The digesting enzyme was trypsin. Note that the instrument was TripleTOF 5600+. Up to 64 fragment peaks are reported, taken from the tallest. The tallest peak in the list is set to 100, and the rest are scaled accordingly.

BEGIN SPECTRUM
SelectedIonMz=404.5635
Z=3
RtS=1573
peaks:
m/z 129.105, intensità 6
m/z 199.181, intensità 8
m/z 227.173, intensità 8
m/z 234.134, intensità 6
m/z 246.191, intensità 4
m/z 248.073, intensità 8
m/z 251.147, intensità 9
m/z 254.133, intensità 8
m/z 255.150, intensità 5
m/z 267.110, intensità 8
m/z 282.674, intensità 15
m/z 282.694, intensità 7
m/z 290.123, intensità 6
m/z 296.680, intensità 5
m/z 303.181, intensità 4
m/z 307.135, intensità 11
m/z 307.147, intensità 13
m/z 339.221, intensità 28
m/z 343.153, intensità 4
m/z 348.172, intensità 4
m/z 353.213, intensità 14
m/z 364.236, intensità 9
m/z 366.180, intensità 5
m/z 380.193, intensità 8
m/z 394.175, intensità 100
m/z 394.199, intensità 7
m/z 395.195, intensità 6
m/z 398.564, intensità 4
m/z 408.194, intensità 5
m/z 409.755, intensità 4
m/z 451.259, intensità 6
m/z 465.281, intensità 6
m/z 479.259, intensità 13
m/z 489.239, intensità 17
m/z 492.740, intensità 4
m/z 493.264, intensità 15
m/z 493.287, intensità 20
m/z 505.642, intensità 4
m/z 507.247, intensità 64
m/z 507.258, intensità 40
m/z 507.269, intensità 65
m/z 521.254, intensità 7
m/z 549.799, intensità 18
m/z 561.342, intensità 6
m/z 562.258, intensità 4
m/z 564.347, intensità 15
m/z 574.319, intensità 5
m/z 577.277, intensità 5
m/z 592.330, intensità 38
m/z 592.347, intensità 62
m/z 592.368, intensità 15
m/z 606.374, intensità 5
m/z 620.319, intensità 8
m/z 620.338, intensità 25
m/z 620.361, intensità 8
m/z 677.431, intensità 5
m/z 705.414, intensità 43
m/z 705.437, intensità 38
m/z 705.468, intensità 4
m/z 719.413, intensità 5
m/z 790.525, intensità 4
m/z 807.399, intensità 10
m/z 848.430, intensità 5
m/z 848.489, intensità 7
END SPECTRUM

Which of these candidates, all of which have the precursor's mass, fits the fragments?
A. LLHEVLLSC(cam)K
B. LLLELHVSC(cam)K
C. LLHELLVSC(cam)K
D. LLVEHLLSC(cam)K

Select A (LLHEVLLSC(cam)K). How many b and y ions does each candidate match? 15 for A, 6 for B, 8 for C and 13 for D.

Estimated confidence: high
Identified fragments: 307.147 y2 +C(cam)K, 394.175 y3 +S, 507.258 y4 +L, 254.133 y4^2, 620.338 y5 +L, 719.413 y6 +V, 493.264 y8^2 +HE, 549.799 y9^2 +L, 227.173 b2 +LL, 364.236 b3 +H, 592.347 b5 +EV, 296.680 b5^2, 705.437 b6 +L, 353.213 b6^2, 409.755 b7^2 +L, 489.239 y4-H2O, 199.181 a2, 564.347 a5, 677.431 a6, 398.564 parent-H2O^3, 267.110 internal HE, 380.193 internal LHE, 479.259 internal LHEV